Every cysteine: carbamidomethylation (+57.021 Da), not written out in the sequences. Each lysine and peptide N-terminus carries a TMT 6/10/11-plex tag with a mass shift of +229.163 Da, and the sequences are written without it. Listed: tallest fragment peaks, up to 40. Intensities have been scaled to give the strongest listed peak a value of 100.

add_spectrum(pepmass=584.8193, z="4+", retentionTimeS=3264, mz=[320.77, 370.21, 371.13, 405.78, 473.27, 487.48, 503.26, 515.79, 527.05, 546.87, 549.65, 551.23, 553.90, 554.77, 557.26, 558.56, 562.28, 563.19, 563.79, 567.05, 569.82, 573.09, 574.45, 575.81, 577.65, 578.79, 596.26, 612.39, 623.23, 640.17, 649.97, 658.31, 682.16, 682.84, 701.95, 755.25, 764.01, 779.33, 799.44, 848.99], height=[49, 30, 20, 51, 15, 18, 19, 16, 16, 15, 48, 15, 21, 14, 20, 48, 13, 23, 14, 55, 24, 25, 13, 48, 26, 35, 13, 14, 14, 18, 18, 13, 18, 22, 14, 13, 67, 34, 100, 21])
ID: GSEHVAYGAITLELASHPVR
How sure: secure
Modifications: only the fixed ones
Molecular formula: C101[13C]4H167N28[15N]O31
Calculated mass: 2335.2487 Da
Precursor mass error: -0.3 ppm
Share of listed intensity explained: 44%
Bonds covered: 9 of 19
Protein match: Metabotropic glutamate receptor 3 (Grm3, Q9QYS2)
Location: 312-331
Measured neutral mass: 2335.248 Da
Fragment annotation:
b(4)^2: 320.77
b(5)^2: 370.21
b(6)^2: 405.78
b(7)^2: 487.48
b(3): 503.26
b(8)^2: 515.79
b(9)^2: 551.23
b(4): 640.17
b(11)^2: 658.31
y(13)^2: 682.16
y(14)^2: 764.01
y(7): 779.33
y(15)^2: 799.44
y(16)^2: 848.99

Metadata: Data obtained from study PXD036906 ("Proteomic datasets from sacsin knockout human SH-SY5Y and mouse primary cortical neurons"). Taxonomy: Mus musculus. Protease used: trypsin. How were the ions fragmented? By CID. The fragment scans are low resolution (about ±0.5 m/z).